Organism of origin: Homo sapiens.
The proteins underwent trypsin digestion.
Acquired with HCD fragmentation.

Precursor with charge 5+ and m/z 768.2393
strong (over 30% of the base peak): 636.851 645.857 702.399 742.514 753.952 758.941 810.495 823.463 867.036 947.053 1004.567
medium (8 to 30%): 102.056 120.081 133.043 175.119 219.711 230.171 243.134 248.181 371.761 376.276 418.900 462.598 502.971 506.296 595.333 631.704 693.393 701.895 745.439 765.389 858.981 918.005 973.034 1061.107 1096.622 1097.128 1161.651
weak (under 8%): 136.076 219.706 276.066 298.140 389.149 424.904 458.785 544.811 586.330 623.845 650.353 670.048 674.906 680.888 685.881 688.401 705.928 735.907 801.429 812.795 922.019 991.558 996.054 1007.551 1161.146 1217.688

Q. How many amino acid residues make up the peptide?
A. 29 residues in total.

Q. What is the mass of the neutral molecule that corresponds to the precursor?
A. Applying (m/z − 1.00728) × 5 yields 3836.160 Da.

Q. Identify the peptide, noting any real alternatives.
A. (+229.16)-K(+229.16)DGNASGTTLLEALDC(+57.02)ILPPTRPTDK(+229.16)PLR
Confidence in the match: 99%

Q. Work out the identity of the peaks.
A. 175.119 y1; 742.514 y4; 371.761 y4(2+); 753.952 y11(2+); 502.971 y11(3+); 810.495 y12(2+); 867.036 y13(2+); 947.053 y14(2+); 631.704 y14(3+); 1004.567 y15(2+); 670.048 y15(3+); 1061.107 y16(2+); 1096.622 y17(2+); 1161.146 y18(2+); 1217.688 y19(2+); 544.811 b7(2+); 595.333 b8(2+); 645.857 b9(2+); 702.399 b10(2+); 758.941 b11(2+); 823.463 b12(2+); 858.981 b13(2+); 973.034 b15(2+); 745.439 y11-17(2+); 996.054 y15-17(2+); 586.330 b8-18(2+); 636.851 b9-18(2+); 693.393 b10-18(2+); 243.134 internal LE; 276.066 internal DC(+57.02); 389.149 internal LDC(+57.02); 102.056 immonium E; 133.043 immonium C(cam); 230.171 cleaved tag; 1097.128 y17(2+) M+1

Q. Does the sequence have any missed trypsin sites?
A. Yes, 1: after K1.

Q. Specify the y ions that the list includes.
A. y1, y4, y11, y12, y13, y14, y15, y16, y17, y18 and y19.

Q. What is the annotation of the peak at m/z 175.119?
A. m/z 175.119 is y1: the last residue (R), charge 1+.